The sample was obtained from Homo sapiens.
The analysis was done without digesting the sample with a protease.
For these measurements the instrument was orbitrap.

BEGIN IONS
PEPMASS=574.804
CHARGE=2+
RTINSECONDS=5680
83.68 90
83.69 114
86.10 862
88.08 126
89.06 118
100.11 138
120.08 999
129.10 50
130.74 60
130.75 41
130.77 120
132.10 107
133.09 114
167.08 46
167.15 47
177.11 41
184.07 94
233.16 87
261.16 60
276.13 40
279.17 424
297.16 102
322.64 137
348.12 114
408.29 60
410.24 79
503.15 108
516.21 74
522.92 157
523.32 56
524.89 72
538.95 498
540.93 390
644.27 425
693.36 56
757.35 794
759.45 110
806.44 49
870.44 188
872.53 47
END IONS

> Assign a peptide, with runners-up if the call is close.
M[Oxidation]EAPAQLLFL, firm

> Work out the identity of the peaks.
* 132.10 = y1
* 279.17 = y2
* 348.12 = b3
* 516.21 = b5
* 644.27 = b6
* 757.35 = b7
* 870.44 = b8
* 261.16 = y2-H2O
* 693.36 = b7-CH4SO
* 806.44 = b8-CH4SO
* 297.16 = internal PAQ
* 410.24 = internal PAQL
* 523.32 = internal PAQLL
* 86.10 = imm. L/I
* 120.08 = imm. F

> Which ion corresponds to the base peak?
The identity of the m/z 120.08 peak is imm. F: the immonium ion of phenylalanine.

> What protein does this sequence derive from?
Immunoglobulin kappa variable 3D-11 (IGKV3D-11, A0A0A0MRZ8), residues 1 to 10; number of other genes with the same peptide: 4.